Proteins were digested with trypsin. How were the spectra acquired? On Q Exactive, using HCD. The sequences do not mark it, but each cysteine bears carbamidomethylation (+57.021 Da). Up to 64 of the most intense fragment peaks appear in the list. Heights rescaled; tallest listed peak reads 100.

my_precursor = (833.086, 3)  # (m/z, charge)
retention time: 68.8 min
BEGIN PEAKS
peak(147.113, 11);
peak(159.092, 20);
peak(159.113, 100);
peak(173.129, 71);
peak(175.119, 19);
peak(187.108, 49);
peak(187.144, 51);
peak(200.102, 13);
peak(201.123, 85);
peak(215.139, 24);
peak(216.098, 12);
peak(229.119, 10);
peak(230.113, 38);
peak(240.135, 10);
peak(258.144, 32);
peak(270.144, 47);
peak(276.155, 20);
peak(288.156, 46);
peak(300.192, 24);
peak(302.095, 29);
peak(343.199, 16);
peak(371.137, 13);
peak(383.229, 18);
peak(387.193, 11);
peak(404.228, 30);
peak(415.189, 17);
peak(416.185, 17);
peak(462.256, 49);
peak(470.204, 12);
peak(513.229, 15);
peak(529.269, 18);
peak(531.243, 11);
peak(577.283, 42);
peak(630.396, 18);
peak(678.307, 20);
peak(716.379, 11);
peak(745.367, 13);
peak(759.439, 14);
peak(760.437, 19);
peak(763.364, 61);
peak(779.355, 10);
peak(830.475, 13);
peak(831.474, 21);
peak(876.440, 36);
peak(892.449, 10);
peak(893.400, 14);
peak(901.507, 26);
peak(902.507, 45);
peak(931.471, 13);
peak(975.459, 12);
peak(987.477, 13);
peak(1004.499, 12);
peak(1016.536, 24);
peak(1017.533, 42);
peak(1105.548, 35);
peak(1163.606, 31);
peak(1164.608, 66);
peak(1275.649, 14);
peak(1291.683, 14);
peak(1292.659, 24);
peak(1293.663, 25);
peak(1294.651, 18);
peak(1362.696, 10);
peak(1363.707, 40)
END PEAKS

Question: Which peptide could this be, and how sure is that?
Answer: SVTITGDKEFTNVTQIWDSVEK
Probability correct: 99%
Next best: none

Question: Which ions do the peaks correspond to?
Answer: 147.11 is y1 | 159.09 is Imm-W | 159.11 is a2 | 187.11 is b2 | 258.14 is y2-H2O | 270.14 is b3-H2O | 276.16 is y2 | 288.16 is b3 | 343.20 is int. TQI | 383.23 is b4-H2O | 462.26 is y4 | 577.28 is y5 | 763.36 is y6 | 876.44 is y7 | 931.47 is b9 | 987.48 is y8-NH3 | 1004.50 is y8 | 1105.55 is y9

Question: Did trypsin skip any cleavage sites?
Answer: Missed sites: 1, after K8.

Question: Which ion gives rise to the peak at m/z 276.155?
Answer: The ion observed at m/z 276.155 is y2. It represents the last 2 residues (EK), charge 1+.

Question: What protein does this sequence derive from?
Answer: Vesicle-associated protein 2-2 (MMYC01_201115, A0A175WDS2), residues 88 to 109.